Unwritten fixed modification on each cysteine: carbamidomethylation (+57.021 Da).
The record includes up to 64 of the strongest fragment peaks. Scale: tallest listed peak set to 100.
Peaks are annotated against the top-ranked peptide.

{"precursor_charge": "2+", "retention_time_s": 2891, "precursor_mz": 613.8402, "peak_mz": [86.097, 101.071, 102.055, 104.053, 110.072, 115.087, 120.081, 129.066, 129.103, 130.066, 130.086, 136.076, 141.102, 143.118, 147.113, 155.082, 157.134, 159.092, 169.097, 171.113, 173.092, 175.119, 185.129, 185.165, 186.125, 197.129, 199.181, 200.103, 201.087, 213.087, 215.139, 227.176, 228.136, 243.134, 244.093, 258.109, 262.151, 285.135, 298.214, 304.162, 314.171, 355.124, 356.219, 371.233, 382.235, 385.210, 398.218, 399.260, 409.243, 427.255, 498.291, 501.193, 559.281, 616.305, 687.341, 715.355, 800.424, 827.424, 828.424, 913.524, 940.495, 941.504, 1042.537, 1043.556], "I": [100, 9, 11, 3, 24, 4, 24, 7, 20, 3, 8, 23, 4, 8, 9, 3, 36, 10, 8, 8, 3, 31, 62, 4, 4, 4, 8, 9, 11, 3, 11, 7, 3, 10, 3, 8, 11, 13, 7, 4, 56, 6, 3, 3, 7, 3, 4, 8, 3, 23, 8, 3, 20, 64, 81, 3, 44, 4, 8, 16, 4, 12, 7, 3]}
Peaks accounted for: L/I immonium (86.10); AG-CO internal (101.07); E immonium (102.06); AG internal (129.07); PA-CO internal (141.10); GP internal (155.08); a2 (157.13); PA internal (169.10); AE-CO internal (173.09); y1 (175.12); b2 (185.13); LL-CO internal (199.18); AE internal (201.09); EL-CO internal (215.14); LL internal (227.18); EL internal (243.13); y2 (262.15); LLA internal (298.21); b3 (314.17); ELL internal (356.22); a4 (399.26); b4-H2O (409.24); b4 (427.26); y5 (559.28); y6 (616.31); y7 (687.34); y8 (800.42)
Match: LAELLAGPAESR
P(correct): 90%
Modified residues: none
Elemental formula: C53H91N15O18
Error: -0.7 ppm
Intensity explained: 69%
Bond coverage: 8 of 11
Neutral mass: 1225.666 Da
Residues the ladder does not order: L1-A2, P8-E10

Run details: organism=Myxococcus xanthus DK 1622. Recorded for this sample: strain: DK1622 derivative. Digested with trypsin. Mass spectrometer: Q Exactive.